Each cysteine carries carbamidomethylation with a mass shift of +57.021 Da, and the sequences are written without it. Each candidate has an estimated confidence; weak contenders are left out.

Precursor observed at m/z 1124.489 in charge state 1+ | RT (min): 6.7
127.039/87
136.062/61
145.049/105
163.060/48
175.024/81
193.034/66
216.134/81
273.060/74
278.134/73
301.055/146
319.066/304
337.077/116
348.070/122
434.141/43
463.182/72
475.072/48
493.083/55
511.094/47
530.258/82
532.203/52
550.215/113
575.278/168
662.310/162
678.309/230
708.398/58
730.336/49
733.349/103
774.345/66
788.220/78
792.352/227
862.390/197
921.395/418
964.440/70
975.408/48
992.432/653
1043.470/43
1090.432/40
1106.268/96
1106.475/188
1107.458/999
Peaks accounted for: y5 (575.28) | y6 (662.31) | y7 (733.35) | y8 (862.39) | b4 (463.18) | b5 (550.22) | b6 (678.31) | b7 (792.35) | b8 (921.40) | b9 (992.43) | b5-H2O (532.20) | b7-H2O (774.35) | b9-NH3 (975.41) | a9 (964.44) | p-H2O (1106.48) | p-NH3 (1107.46) | SK internal (216.13)
Possible peptides:
1. FDEASKNEAN	confident
Mods: none | Formula: C46H69N13O20 | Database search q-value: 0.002 | Neutral mass: 1123.482 Da | Order not shown by the fragments: F1-D2

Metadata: Taxon: Homo sapiens. The sample: strain: A375; material: melanoma cells; extract: MHC class I immunopeptides (mild acid elution); method: Orbitrap Astral, data dependent acquisition. The peptides were measured without protease digestion. Fragmentation was carried out by HCD.